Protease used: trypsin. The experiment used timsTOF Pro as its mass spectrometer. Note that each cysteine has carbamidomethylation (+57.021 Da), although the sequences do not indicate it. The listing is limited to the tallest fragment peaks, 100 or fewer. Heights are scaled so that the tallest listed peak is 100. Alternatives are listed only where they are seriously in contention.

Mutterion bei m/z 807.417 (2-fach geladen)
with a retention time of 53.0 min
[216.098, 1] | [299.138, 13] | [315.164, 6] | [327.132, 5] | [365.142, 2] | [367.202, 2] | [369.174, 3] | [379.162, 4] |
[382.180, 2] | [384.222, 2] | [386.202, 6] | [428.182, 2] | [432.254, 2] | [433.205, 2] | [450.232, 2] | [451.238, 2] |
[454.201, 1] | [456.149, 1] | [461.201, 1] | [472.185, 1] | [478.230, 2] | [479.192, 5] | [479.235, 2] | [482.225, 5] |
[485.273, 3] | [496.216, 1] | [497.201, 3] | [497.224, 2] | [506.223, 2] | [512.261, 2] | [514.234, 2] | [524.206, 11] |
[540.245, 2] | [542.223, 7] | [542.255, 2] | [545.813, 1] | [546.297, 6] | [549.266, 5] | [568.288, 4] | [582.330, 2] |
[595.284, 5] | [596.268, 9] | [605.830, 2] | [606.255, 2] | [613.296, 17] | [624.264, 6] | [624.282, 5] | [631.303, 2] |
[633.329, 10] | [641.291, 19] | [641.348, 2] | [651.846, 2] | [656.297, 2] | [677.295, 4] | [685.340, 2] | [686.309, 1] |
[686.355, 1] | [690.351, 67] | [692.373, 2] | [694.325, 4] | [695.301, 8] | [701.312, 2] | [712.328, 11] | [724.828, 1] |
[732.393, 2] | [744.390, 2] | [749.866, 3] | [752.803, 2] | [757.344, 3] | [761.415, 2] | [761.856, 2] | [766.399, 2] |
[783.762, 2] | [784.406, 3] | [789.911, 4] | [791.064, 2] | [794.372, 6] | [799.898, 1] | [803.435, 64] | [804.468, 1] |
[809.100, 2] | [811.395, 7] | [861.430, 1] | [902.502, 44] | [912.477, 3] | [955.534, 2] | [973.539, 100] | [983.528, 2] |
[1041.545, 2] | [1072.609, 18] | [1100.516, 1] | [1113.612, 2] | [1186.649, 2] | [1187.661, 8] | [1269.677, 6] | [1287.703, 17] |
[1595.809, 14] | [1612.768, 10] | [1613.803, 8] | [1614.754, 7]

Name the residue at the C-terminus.
That is arginine (R).

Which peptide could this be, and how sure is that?
1) YYTNVAVIGSNGISR	firm, 99%

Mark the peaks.
TN internal (216.10) | a2 (299.14) | TNV internal (315.16) | b2 (327.13) | YTN internal (379.16) | NVAV internal (384.22) | TNVA internal (386.20) | b3 (428.18) | y4 (432.25) | YTNV internal (478.23) | b4 (542.22) | y5 (546.30) | a5 (613.30) | b5-NH3 (624.26) | y6 (633.33) | b5 (641.29) | y7 (690.35) | b6-NH3 (695.30) | b6 (712.33) | b7-NH3 (794.37) | y8 (803.44) | b7 (811.40) | y9 (902.50) | y10-H2O (955.53) | y10 (973.54) | y11 (1072.61) | y12 (1186.65) | y13-H2O (1269.68) | y13 (1287.70)

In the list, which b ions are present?
b2, b3, b4, b5, b6 and b7.